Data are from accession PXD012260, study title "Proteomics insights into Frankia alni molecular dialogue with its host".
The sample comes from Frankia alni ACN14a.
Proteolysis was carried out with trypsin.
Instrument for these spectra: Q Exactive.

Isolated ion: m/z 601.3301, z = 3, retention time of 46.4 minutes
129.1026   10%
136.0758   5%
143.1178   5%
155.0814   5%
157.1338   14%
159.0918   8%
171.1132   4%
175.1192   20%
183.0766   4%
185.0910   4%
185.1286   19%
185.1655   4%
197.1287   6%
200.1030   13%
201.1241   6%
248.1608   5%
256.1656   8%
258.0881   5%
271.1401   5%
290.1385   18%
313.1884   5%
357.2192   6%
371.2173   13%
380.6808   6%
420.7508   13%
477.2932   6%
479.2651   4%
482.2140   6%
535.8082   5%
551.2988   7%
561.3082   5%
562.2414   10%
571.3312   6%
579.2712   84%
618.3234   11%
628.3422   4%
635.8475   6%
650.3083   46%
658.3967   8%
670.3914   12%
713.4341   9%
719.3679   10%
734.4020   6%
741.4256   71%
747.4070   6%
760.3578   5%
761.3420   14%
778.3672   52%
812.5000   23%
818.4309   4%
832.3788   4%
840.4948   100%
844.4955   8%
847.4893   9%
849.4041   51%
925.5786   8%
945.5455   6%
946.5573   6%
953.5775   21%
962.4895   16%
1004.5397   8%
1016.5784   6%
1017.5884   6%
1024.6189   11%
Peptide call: LREVTAAVLAQAPC[+57.0215]FR
Chance of being right: 0.99
Molecular formula: C79H132N24O22S | Monoisotopic mass: 1800.9669 Da | Mass error: +0.9 ppm | Explained intensity: 76% | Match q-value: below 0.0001 | From protein: Glutathionylspermidine synthase pre-ATP-grasp-like domain-containing protein (FRAAL4660, Q0RGT4) | Measured neutral mass: 1800.968 Da
Fragment matches:
175.1192: y1
482.2140: y3
579.2712: y4
290.1385: y4 2+
650.3083: y5
778.3672: y6
849.4041: y7
962.4895: y8
670.3914: b6
741.4256: b7
371.2173: b7 2+
840.4948: b8
420.7508: b8 2+
953.5775: b9
477.2932: b9 2+
1024.6189: b10
562.2414: y4-NH3
761.3420: y6-NH3
832.3788: y7-NH3
713.4341: a7
812.5000: a8
925.5786: a9
143.1178: internal-AV-CO
157.1338: internal-LA-CO
171.1132: internal-AV
185.1286: internal-LA
200.1030: internal-AQ
201.1241: internal-VT
271.1401: internal-AQA
313.1884: internal-LAQ